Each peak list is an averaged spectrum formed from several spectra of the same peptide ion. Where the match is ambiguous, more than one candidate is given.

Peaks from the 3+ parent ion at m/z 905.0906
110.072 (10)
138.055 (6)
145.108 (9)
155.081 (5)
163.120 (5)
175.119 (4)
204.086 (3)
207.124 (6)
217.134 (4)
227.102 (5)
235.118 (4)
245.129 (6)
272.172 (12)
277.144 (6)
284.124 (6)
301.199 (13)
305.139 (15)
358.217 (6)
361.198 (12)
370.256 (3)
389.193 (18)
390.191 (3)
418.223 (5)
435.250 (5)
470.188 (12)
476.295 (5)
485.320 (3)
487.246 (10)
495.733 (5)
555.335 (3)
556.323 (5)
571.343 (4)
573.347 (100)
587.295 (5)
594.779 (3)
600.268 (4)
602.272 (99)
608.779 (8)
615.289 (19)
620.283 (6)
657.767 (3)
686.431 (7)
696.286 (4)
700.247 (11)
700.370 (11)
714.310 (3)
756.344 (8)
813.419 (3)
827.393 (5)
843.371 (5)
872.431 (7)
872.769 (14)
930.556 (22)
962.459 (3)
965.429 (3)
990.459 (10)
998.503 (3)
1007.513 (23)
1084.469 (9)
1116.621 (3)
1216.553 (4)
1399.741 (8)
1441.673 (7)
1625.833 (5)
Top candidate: [+144.1021]-C[+57.0215]LS[+79.9663]DPGPHPEPGEGEPFIPK[+144.1021]GQ 0.99
Calculated monoisotopic mass: 2712.2499 Da
Annotated peaks:
110.072 (10) "immonium H"
138.055 (6) "none"
145.108 (9) "whole tag"
155.081 (5) "internal PG"
163.120 (5) "none"
175.119 (4) "none"
204.086 (3) "none"
207.124 (6) "internal PH-CO"
217.134 (4) "internal PF-CO"
227.102 (5) "internal PE"
235.118 (4) "internal PH"
245.129 (6) "internal PF"
272.172 (12) "none"
277.144 (6) "a1"
284.124 (6) "internal EPG"
301.199 (13) "none"
305.139 (15) "b1"
358.217 (6) "internal PFI"
361.198 (12) "none"
370.256 (3) "internal PK[+144.1021]"
389.193 (18) "internal PGPH"
390.191 (3) "internal PGPH isotope"
418.223 (5) "b2"
435.250 (5) "none"
470.188 (12) "internal PGEGE"
476.295 (5) "y3"
485.320 (3) "none"
487.246 (10) "b3-H3PO4"
495.733 (5) "b8-H3PO4++"
555.335 (3) "y4-H2O"
556.323 (5) "y4-NH3"
571.343 (4) "none"
573.347 (100) "y4"
587.295 (5) "none"
594.779 (3) "none"
600.268 (4) "none"
602.272 (99) "b4-H3PO4"
608.779 (8) "b10-H3PO4++"
615.289 (19) "internal PGPHPE"
620.283 (6) "none"
657.767 (3) "b10++"
686.431 (7) "y5"
696.286 (4) "none"
700.247 (11) "b4"
700.370 (11) "y12++"
714.310 (3) "none"
756.344 (8) "b6-H3PO4"
813.419 (3) "y14++"
827.393 (5) "none"
843.371 (5) "b15-H3PO4++"
872.431 (7) "precursor-H3PO4+++"
872.769 (14) "precursor-H3PO4+++ isotope"
930.556 (22) "y7"
962.459 (3) "none"
965.429 (3) "b17-H3PO4++"
990.459 (10) "b8-H3PO4"
998.503 (3) "y18-H2O++"
1007.513 (23) "y18++"
1084.469 (9) "none"
1116.621 (3) "y9"
1216.553 (4) "b10-H3PO4"
1399.741 (8) "y12"
1441.673 (7) "none"
1625.833 (5) "y14"

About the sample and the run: In terms of species, the sample is from Mus musculus. The experiment used HCD for fragmentation.